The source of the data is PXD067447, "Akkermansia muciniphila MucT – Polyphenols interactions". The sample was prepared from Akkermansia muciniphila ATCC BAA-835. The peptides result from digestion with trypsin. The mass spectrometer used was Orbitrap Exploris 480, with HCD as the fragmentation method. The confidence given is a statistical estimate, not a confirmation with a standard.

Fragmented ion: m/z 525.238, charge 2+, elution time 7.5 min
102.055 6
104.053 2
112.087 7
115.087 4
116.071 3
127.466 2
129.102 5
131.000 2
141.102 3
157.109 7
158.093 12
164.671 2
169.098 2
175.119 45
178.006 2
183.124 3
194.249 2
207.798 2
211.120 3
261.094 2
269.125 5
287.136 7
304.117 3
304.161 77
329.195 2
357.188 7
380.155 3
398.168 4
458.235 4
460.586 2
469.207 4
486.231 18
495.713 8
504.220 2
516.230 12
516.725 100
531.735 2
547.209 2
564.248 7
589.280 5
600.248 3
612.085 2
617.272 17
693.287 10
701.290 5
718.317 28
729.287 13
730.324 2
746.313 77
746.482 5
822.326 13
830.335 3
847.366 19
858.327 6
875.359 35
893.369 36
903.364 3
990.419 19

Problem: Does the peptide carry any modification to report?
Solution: No, there is none to report.

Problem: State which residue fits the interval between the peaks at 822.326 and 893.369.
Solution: Subtraction gives 71.043, which matches the residue mass of alanine (A) (71.037).

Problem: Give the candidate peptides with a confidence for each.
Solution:
* RAEEMEER (very strong)

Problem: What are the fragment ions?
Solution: 516.73 is p-NH3++, 746.31 is b6, 304.16 is y2, 175.12 is y1, 893.37 is y7, 875.36 is b7, 718.32 is a6, 847.37 is a7, 486.23 is b4, 617.27 is b5, 822.33 is y6, 729.29 is b6-NH3, 516.23 is p-H2O++, 158.09 is y1-NH3, 693.29 is y5, 112.09 is imm R-NH3, 564.25 is y4, 157.11 is y1-H2O, 287.14 is y2-NH3, 357.19 is b3, 858.33 is b7-NH3, 102.06 is imm E, 589.28 is a5, 469.21 is b4-NH3, 458.24 is a4, 211.12 is b2-NH3, 600.25 is b5-NH3, 329.20 is a3, 104.05 is imm M